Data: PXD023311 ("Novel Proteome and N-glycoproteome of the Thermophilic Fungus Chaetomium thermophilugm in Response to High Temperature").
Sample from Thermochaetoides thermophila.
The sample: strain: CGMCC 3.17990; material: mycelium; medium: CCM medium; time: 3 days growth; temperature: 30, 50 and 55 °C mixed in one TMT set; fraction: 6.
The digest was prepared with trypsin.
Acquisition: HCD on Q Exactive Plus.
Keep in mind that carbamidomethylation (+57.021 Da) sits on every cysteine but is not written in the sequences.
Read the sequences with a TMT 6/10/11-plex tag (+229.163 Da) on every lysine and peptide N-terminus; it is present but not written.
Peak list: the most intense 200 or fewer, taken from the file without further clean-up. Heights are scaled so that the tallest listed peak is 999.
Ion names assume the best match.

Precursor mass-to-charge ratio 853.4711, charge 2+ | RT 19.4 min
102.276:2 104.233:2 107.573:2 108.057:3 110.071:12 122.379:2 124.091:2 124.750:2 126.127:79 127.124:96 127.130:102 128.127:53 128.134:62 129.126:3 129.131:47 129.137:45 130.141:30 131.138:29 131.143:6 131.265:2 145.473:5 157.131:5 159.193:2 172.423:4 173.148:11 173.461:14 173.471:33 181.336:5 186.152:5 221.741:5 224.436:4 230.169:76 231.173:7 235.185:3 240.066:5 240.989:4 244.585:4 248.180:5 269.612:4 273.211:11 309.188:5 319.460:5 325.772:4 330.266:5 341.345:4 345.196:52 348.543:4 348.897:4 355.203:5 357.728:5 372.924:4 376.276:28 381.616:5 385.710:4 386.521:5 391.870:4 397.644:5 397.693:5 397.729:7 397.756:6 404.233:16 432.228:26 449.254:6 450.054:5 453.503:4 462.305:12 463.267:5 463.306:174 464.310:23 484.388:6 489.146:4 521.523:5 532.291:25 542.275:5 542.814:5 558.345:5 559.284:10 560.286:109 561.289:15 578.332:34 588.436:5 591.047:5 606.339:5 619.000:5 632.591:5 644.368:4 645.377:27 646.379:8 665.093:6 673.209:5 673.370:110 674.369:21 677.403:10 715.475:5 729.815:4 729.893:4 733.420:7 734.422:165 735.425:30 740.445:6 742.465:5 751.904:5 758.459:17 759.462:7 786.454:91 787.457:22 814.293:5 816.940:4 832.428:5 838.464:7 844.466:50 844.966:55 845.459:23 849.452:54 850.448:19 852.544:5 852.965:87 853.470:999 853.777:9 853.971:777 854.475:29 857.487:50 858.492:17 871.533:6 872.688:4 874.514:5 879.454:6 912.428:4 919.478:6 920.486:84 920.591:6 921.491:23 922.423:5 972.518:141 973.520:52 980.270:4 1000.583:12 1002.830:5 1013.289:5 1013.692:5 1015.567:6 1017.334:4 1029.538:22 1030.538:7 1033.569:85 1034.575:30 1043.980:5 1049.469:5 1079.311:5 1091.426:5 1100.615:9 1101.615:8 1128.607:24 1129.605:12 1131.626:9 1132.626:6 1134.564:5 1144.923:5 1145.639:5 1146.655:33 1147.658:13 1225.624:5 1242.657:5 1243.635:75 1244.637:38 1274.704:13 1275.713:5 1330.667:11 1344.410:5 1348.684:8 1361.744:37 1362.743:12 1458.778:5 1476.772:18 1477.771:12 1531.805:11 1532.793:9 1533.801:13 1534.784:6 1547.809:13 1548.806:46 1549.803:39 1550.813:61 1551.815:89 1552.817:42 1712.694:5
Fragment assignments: 126.127: tag reporter; 127.124: tag reporter; 127.130: tag reporter; 128.127: tag reporter; 128.134: tag reporter; 129.126: tag reporter; 129.131: tag reporter; 129.137: tag reporter; 130.141: tag reporter; 131.138: tag reporter; 131.143: tag reporter; 230.169: whole tag; 231.173: whole tag M+1; 345.196: b(1); 376.276: y(1); 404.233: a(2); 432.228: b(2); 463.306: y(2); 464.310: y(2) M+1; 532.291: a(3); 542.275: b(3)-H2O; 560.286: b(3); 561.289: b(3) M+1; 578.332: y(3); 645.377: a(4); 646.379: a(4) M+1; 673.370: b(4); 674.369: b(4) M+1; 677.403: y(4); 734.422: y(5); 735.425: y(5) M+1; 758.459: a(5); 759.462: a(5) M+1; 786.454: b(5); 787.457: b(5) M+1; 832.428: y(6)-NH3; 844.466: precursor-H2O++; 844.966: precursor-H2O++ M+1; 849.452: y(6); 850.448: y(6) M+1; 853.470: precursor++; 853.971: precursor++ M+1; 854.475: precursor++ M+2; 857.487: b(6); 858.492: b(6) M+1; 920.486: y(7); 921.491: y(7) M+1; 972.518: b(7); 973.520: b(7) M+1; 1015.567: y(8)-H2O; 1029.538: b(8); 1030.538: b(8) M+1; 1033.569: y(8); 1034.575: y(8) M+1; 1100.615: a(9); 1101.615: a(9) M+1; 1128.607: b(9); 1129.605: b(9) M+1; 1146.655: y(9); 1147.658: y(9) M+1; 1225.624: b(10)-H2O; 1243.635: b(10); 1244.637: b(10) M+1; 1274.704: y(10); 1275.713: y(10) M+1; 1330.667: b(11); 1361.744: y(11); 1362.743: y(11) M+1
Best hit: DSQILAN(+0.98)GVDSK
Posterior probability: 99%
Runners-up: none in contention
Modified residues: deamidation on N7 | Calculated mass: 1704.9300 Da | Mass error: -1.4 ppm | Matched intensity: 81% | Cleavages seen: 11 of 11 | From protein: Putative ribosomal protein (CTHT_0026460, G0S6J7) | Location: 97-108 | Stretches of unproven order: none